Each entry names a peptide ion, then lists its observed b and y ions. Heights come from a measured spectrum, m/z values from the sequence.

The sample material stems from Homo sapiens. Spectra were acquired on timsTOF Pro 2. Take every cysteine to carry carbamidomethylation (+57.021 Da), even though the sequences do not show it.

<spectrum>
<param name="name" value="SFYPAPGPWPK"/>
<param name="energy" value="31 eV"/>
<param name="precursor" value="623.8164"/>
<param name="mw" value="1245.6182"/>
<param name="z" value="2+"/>
<masses>849.462 681.372 663.314 1003.467 235.108 584.319 527.298 752.409 398.171 1012.525 495.224 244.166 817.388 430.245 566.261</masses>
<heights>100 69 34 27 26 26 26 25 24 22 19 16 12 11 4</heights>
<ann>"y8" "y6" "b6" "b9" "b2" "y5" "y4" "y7" "b3" "y9" "b4" "y2" "b8" "y3" "b5"</ann>
</spectrum>

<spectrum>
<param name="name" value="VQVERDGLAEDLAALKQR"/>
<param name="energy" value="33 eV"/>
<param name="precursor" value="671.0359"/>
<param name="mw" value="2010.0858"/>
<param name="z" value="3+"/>
<masses>615.394 606.796 686.431 457.775 544.357 897.479 392.701 842.952 522.296 956.516 892.487 431.272 484.762 663.338 698.857 784.395 1284.727 557.814 308.200 790.918 799.515 918.994 1043.584 327.203 400.261 1114.621 449.243 228.134 343.719 642.867 968.516 734.376 1097.559 914.542 1399.754 1212.585 700.381 612.346 1396.707 727.373 303.178</masses>
<heights>100 62 59 52 48 41 36 30 30 29 28 28 25 25 24 24 22 22 20 20 20 19 19 19 18 18 17 15 14 14 12 12 12 11 10 9 8 7 6 6 5</heights>
<ann>"y5" "b11^2" "y6" "y8^2" "y4" "b8" "b7^2" "y15^2" "y9^2" "y17^2" "y16^2" "y3" "b9^2" "b12^2" "b13^2" "b7" "y12" "y10^2" "y5^2" "b15^2" "y7" "b17^2" "y9" "b3" "y7^2" "y10" "b8^2" "b2" "y6^2" "y12^2" "b9" "b14^2" "b10" "y8" "y13" "b11" "y13^2" "b5" "b13" "b6" "y2"</ann>
</spectrum>

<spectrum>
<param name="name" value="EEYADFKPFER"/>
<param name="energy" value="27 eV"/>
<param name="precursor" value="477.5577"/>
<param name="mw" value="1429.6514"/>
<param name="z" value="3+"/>
<masses>548.283 505.259 586.790 676.378 651.312 469.740 823.446 938.473 338.692 451.230 422.156 564.256 608.220 1009.510</masses>
<heights>100 63 49 48 44 44 43 41 40 25 25 19 13 7</heights>
<ann>"y4" "y8^2" "y9^2" "y5" "y10^2" "y7^2" "y6" "y7" "y5^2" "y3" "b3" "b9^2" "b5" "y8"</ann>
</spectrum>

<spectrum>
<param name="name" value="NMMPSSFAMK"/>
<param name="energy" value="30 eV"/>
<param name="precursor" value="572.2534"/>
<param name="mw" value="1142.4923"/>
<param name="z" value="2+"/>
<masses>767.376 496.259 246.091 670.323 377.131 866.354 898.416 349.190 1029.457 583.291</masses>
<heights>100 31 29 27 25 25 25 24 22 15</heights>
<ann>"y7" "y4" "b2" "y6" "b3" "b8" "y8" "y3" "y9" "y5"</ann>
</spectrum>

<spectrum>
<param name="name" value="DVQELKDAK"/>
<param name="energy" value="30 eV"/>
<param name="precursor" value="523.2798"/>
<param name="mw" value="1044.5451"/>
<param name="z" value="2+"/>
<masses>703.398 828.410 831.457 218.150 574.356 343.161 461.272 333.177 713.383 585.288 472.204 899.447</masses>
<heights>100 92 91 79 76 66 66 61 46 41 31 30</heights>
<ann>"y6" "b7" "y7" "y2" "y5" "b3" "y4" "y3" "b6" "b5" "b4" "b8"</ann>
</spectrum>

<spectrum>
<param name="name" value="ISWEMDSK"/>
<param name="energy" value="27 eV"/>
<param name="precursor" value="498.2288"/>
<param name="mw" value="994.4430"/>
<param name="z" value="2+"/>
<masses>795.334 882.366 609.255 480.212 234.145 349.172 516.245 647.286 849.345 762.313</masses>
<heights>100 90 53 50 26 19 14 14 6 3</heights>
<ann>"y6" "y7" "y5" "y4" "y2" "y3" "b4" "b5" "b7" "b6"</ann>
</spectrum>

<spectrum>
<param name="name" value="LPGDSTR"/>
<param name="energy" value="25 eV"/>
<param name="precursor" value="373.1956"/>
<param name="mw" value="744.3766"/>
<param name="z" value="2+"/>
<masses>535.247 632.300 478.226 363.199 268.166 470.225 571.272</masses>
<heights>100 99 28 19 17 13 11</heights>
<ann>"y5" "y6" "y4" "y3" "b3" "b5" "b6"</ann>
</spectrum>

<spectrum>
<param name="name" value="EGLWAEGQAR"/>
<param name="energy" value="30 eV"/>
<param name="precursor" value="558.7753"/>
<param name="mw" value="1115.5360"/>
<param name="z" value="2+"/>
<masses>817.395 631.316 560.279 300.155 557.272 431.236 930.479 374.215 686.314 486.235 987.501 743.336</masses>
<heights>100 85 37 32 20 19 19 16 12 12 8 7</heights>
<ann>"y7" "y6" "y5" "b3" "b5" "y4" "y8" "y3" "b6" "b4" "y9" "b7"</ann>
</spectrum>

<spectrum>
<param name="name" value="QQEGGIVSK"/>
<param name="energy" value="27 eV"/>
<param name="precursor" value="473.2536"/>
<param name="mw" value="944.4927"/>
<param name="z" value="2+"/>
<masses>560.340 689.383 500.210 234.145 503.319 333.213 446.297 799.394 817.441 613.294 712.362</masses>
<heights>100 65 60 57 52 46 36 33 30 20 16</heights>
<ann>"y6" "y7" "b5" "y2" "y5" "y3" "y4" "b8" "y8" "b6" "b7"</ann>
</spectrum>

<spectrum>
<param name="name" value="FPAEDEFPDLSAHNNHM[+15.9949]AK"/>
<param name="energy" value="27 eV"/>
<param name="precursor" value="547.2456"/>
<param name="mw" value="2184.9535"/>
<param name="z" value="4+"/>
<masses>675.815 689.278 513.233 627.288 445.208 935.905 1048.426 836.346 569.775 502.244 730.330 871.384 938.426 245.128 365.185 616.287 469.717 1350.622 560.235 1025.458 867.389 749.349</masses>
<heights>100 61 52 48 31 26 25 23 22 21 20 16 16 15 15 15 14 12 10 8 3 3</heights>
<ann>"y12^2" "b6" "y9^2" "y11^2" "b4" "y16^2" "b9" "b7" "y10^2" "y4" "y6" "y15^2" "y8" "b2" "y3" "y5" "y8^2" "y12" "b5" "y9" "y7" "y13^2"</ann>
</spectrum>

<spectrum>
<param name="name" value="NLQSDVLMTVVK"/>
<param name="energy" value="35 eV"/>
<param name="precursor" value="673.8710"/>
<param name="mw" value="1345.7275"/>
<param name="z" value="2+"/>
<masses>789.490 991.549 1119.608 904.517 690.422 446.297 770.404 577.338 228.134 443.225 356.193 246.181 345.250 1002.492 657.320 1101.561 901.445</masses>
<heights>100 97 95 86 79 68 68 60 59 57 49 48 47 34 19 13 10</heights>
<ann>"y7" "y9" "y10" "y8" "y6" "y4" "b7" "y5" "b2" "b4" "b3" "y2" "y3" "b9" "b6" "b10" "b8"</ann>
</spectrum>

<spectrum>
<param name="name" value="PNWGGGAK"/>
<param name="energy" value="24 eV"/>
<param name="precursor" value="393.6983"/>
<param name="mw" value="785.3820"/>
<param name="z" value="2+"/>
<masses>689.337 575.294 389.214 212.103 398.182 332.193 455.204 640.284 512.225 218.150 275.171 569.247</masses>
<heights>100 71 26 21 21 17 15 11 10 10 7 5</heights>
<ann>"y7" "y6" "y5" "b2" "b3" "y4" "b4" "b7" "b5" "y2" "y3" "b6"</ann>
</spectrum>

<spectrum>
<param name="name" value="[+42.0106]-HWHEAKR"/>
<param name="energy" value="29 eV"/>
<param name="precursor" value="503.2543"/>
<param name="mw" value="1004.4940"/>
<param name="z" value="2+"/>
<masses>640.353 374.251 632.258 303.214 503.294 831.390 703.295 366.156 503.215</masses>
<heights>100 40 14 10 10 6 3 2 1</heights>
<ann>"y5" "y3" "b4" "y2" "y4" "b6" "b5" "b2" "b3"</ann>
</spectrum>

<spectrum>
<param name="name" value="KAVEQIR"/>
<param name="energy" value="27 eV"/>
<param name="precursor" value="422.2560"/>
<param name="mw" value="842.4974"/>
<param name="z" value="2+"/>
<masses>715.410 644.373 556.309 416.262 545.304 299.208 288.203 669.393</masses>
<heights>100 92 20 20 19 17 14 7</heights>
<ann>"y6" "y5" "b5" "y3" "y4" "b3" "y2" "b6"</ann>
</spectrum>